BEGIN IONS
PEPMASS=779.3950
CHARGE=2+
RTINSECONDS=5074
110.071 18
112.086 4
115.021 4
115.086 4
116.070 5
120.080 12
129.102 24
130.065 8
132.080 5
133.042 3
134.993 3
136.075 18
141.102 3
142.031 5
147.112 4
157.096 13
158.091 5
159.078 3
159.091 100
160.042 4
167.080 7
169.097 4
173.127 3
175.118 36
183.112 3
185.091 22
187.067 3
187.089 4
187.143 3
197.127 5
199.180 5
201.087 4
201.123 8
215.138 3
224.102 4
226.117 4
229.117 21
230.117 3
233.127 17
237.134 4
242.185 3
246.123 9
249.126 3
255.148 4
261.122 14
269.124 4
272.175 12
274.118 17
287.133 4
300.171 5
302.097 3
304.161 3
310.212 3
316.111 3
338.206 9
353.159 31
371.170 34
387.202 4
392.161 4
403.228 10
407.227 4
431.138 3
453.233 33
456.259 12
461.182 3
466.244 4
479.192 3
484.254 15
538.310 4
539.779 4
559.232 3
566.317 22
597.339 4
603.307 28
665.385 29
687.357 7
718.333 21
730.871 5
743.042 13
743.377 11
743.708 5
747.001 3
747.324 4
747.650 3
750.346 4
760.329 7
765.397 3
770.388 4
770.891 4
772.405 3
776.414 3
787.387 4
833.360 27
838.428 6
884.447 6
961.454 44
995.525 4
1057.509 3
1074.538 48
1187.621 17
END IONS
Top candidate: PSWIIKDDAEVER [high]
Mods: none | Molecular formula: C69H108N18O23 | Theoretical neutral mass: 1556.7835 Da | Intensity explained: 59% | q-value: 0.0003 | Stretches of unproven order: A9-E10
Marked peaks: 175.118 -> y1, 304.161 -> y2, 403.228 -> y3, 603.307 -> y5, 718.333 -> y6, 833.360 -> y7, 961.454 -> y8, 1074.538 -> y9, 1187.621 -> y10, 687.357 -> y11^2, 730.871 -> y12^2, 185.091 -> b2, 371.170 -> b3, 484.254 -> b4, 597.339 -> b5, 158.091 -> y1-NH3, 287.133 -> y2-NH3, 1057.509 -> y9-NH3, 167.080 -> b2-H2O, 353.159 -> b3-H2O, 466.244 -> b4-H2O, 157.096 -> a2, 456.259 -> a4, 770.388 -> precursor-H2O^2, 201.087 -> int(AE), 201.123 -> int(EV-CO), 229.117 -> int(EV), 242.185 -> int(IK), 246.123 -> int(SW-CO), 272.175 -> int(WI-CO), 274.118 -> int(SW), 300.171 -> int(WI), 302.097 -> int(DDA), 316.111 -> int(DAE), 387.202 -> int(SWI), 431.138 -> int(DDAE), 112.086 -> imm(R-NH3), 159.091 -> imm(W), 770.891 -> precursor-H2O^2 isotope

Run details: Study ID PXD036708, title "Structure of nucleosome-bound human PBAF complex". organism=Homo sapiens. Experimental condition: strain: Expi293F; material: purified recombinant PBAF complex bound to acetylated nucleosome; treatment: DSS cross-linking with ADP-BeF3. The digest was prepared with trypsin. Note that the data were acquired on Q Exactive with HCD fragmentation.